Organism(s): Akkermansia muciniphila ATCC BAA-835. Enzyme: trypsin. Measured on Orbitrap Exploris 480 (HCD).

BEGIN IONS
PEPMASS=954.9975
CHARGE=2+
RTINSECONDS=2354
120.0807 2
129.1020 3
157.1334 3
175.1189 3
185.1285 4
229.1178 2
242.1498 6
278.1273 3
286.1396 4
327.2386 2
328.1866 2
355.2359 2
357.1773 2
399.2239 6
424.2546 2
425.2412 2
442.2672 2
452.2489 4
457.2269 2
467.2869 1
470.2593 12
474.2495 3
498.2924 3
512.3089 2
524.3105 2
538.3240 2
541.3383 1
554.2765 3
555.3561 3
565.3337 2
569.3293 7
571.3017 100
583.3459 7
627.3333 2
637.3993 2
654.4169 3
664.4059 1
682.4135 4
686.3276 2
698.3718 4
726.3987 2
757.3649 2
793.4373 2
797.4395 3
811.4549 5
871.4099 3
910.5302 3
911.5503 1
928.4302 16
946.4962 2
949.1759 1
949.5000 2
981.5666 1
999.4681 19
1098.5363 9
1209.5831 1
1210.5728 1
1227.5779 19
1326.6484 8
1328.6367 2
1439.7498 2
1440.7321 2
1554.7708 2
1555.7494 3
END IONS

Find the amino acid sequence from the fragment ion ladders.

The precursor sits at m/z 954.9975 with charge 2+, so the neutral mass is 1907.980 Da.

y ladder from the C-terminus, baseline water + proton = 19.018:
y1 175.1189: +156.1011 = R
y2 278.1273: +103.0084 = C
y4 474.2495: +196.1222 = a mass that would fit P + V
y5 571.3017: +97.0522 = P
y6 686.3276: +115.0259 = D
y7 757.3649: +71.0373 = A
y8 871.4099: +114.0450 = N
y9 928.4302: +57.0203 = G
y10 999.4681: +71.0379 = A
y11 1098.5363: +99.0682 = V
y12 1227.5779: +129.0416 = E
y13 1326.6484: +99.0705 = V
y15 1554.7708: +228.1224 = a mass that would fit D + L/I, or E + V
How far from the last y ion to MH+? 354.22 = unidentified residues

From the N-terminus, the b series, with one proton (1.007) as its origin:
b2 185.1285: +184.1212 = a mass that would fit A + L/I
b3 242.1498: +57.0213 = G
b4 355.2359: +113.0861 = L/I
b5 470.2593: +115.0234 = D
b6 583.3459: +113.0866 = L/I
b7 682.4135: +99.0676 = V
b8 811.4549: +129.0414 = E
b9 910.5302: +99.0753 = V
b10 981.5666: +71.0364 = A

From these steps alone: <184.1212>GLDLVEVAGNADP<196.1222>CR. Any L could be I.

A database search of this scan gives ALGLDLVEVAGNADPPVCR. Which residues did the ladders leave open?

AL weighs 184.121, for the gap of 184.1212.
PV weighs 196.121, for the gap of 196.1222.
The whole peptide comes to 1907.977 Da, against 1907.980 measured.

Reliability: 0.99
Annotation: {"y1": 175.1189, "y2": 278.1273, "y4": 474.2495, "y5": 571.3017, "y6": 686.3276, "y7": 757.3649, "y8": 871.4099, "y9": 928.4302, "y10": 999.4681, "y11": 1098.5363, "y12": 1227.5779, "y13": 1326.6484, "y15": 1554.7708, "b2": 185.1285, "b3": 242.1498, "b4": 355.2359, "b5": 470.2593, "b6": 583.3459, "b7": 682.4135, "b8": 811.4549, "b9": 910.5302, "b10": 981.5666, "y4-17": 457.2269, "y5-17": 554.2765, "b5-18": 452.2489, "b6-18": 565.3337, "b7-18": 664.4059, "a2": 157.1334, "a4": 327.2386, "a5": 442.2672, "a7": 654.4169, "internal LD": 229.1178, "internal GLD": 286.1396, "internal DLV": 328.1866, "internal EVAG": 357.1773, "internal LGLD": 399.2239}